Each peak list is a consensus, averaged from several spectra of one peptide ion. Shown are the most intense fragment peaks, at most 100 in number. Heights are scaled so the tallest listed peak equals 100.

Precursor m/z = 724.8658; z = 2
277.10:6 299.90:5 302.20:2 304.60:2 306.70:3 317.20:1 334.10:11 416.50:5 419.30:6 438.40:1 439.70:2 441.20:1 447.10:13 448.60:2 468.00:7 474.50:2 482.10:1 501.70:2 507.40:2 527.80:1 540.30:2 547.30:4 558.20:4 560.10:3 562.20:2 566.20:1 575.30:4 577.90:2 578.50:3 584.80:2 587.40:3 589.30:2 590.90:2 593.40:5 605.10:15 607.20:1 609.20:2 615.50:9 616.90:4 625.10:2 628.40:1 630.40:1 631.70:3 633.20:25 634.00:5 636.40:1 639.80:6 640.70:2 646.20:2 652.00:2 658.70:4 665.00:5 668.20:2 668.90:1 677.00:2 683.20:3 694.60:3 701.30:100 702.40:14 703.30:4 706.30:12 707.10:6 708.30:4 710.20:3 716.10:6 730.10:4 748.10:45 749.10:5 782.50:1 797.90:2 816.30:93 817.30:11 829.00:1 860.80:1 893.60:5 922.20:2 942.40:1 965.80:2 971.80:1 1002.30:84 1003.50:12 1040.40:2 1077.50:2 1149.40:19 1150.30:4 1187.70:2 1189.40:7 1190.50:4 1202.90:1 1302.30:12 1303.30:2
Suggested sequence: LGEFWDPGMGVIK (99%)
Modifications: none | Chemical formula: C68H101N15O18S | Monoisotopic mass: 1447.7170 Da | Backbone bonds with an ion: 8 of 12 | Order taken from the database: L1-G2, P7-G8, M9-V11
Annotation: y7 = 701.30 | y8 = 816.30 | y9 = 1002.30 | b6 = 748.10 | b5 = 633.20 | y10 = 1149.40 | a5 = 605.10 | y7 M+1 = 702.40 | b4 = 447.10 | b12 = 1302.30 | y8 M+1 = 817.30 | b11 = 1189.40 | y11++ = 639.80 | b3 = 299.90 | b6 M+1 = 749.10 | y10 M+1 = 1150.30 | y5 = 547.30 | b11 M+1 = 1190.50 | y10++ = 575.30 | b6-H2O = 730.10 | y7-H2O = 683.20 | b12 M+1 = 1303.30 | y9++ = 501.70

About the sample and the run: Origin (species): Schizosaccharomyces pombe. Tandem mass spectra were obtained by CID. MS2 resolution: low (0.5 m/z tolerance).